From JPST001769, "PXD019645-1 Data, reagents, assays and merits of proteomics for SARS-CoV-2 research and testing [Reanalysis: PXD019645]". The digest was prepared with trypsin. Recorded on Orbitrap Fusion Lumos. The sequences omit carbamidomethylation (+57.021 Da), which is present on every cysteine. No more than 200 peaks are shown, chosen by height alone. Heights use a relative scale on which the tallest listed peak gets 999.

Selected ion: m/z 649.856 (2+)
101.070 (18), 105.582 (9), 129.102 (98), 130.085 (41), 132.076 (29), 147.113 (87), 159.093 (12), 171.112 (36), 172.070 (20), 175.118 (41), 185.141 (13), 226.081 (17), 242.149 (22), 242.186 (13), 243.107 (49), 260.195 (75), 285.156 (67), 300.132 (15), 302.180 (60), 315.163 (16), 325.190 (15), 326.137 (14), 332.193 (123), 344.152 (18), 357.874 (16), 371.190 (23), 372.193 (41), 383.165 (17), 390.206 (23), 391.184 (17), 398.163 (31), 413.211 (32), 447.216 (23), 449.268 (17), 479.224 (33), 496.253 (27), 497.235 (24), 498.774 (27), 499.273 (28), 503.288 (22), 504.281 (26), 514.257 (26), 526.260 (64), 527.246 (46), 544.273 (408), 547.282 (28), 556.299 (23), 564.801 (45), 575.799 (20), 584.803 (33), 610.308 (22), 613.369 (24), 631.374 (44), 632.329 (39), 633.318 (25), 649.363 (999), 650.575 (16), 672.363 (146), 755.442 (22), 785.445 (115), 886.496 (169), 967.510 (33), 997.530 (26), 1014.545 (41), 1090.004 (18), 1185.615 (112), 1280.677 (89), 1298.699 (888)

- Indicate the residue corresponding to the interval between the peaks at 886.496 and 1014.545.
  Observed difference: 128.049. Matching residue: glutamine (Q). Residue mass: 128.059.

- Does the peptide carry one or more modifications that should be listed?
  Modifications to report: none.

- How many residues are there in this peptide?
  Peptide length = 12 residues.

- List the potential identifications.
    LGNQTLKPDGQK (confident)

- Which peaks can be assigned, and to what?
  101.070: immonium Q
129.102: y1-H2O
130.085: y1-NH3
147.113: y1
171.112: b2
172.070: internal-GN
242.186: internal-LK
243.107: internal-NQ
285.156: b3
315.163: y3-NH3
332.193: y3
344.152: internal-NQT
398.163: internal-PDGQ
413.211: b4
447.216: y4
496.253: b5-H2O
497.235: b5-NH3
498.774: y9-H2O²⁺
499.273: y9-NH3²⁺
514.257: b5
526.260: y5-H2O
527.246: y5-NH3
544.273: y5
564.801: y10²⁺
584.803: y11-NH3²⁺
610.308: b6-NH3
672.363: y6
755.442: b7
785.445: y7
886.496: y8
967.510: b9
997.530: y9-NH3
1014.545: y9
1185.615: y11
1298.699: precursor

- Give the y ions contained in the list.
  y1, y3, y4, y5, y6, y7, y8, y9, y10 and y11.

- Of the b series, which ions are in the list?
  b2, b3, b4, b5, b7 and b9.

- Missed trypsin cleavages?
  There are none.